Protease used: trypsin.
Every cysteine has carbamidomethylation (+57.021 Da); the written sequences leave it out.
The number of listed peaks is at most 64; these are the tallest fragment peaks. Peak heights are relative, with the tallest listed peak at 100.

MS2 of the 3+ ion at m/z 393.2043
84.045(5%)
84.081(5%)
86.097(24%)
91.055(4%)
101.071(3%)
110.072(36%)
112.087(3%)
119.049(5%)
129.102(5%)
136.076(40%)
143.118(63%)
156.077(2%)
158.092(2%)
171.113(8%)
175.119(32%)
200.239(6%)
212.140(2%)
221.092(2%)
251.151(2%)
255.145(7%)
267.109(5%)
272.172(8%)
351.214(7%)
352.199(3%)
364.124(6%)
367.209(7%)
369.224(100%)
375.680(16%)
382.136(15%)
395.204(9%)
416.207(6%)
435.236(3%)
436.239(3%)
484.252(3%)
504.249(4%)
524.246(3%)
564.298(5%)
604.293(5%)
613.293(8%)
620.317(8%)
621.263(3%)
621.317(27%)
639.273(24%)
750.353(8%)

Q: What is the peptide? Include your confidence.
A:
#1 AVSGLHEDPPR | near certain

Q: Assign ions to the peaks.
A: 84.045: E-H2O immonium; 86.097: L/I immonium; 110.072: H immonium; 112.087: R-NH3 immonium; 143.118: a_2+; 158.092: y_1-NH3+; 171.113: b_2+; 175.119: y_1+; 251.151: int LH; 255.145: y_2-NH3+; 267.109: int HE; 272.172: y_2+; 351.214: y_3-H2O+; 352.199: y_3-NH3+; 364.124: int HED-H2O; 369.224: y_3+; 375.680: y_6++; 382.136: int HED; 395.204: int SGLH; 484.252: y_4+; 504.249: y_9++; 613.293: y_5+; 750.353: y_6+

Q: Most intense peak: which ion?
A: The m/z 369.224 peak is y_3+, meaning the last 3 residues (PPR), charge 1+.

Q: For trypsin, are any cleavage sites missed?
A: None present.

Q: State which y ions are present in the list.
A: y1, y2, y3, y4, y5, y6 and y9.

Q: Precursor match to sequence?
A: Computed m/z 393.2035, giving +2.0 ppm error.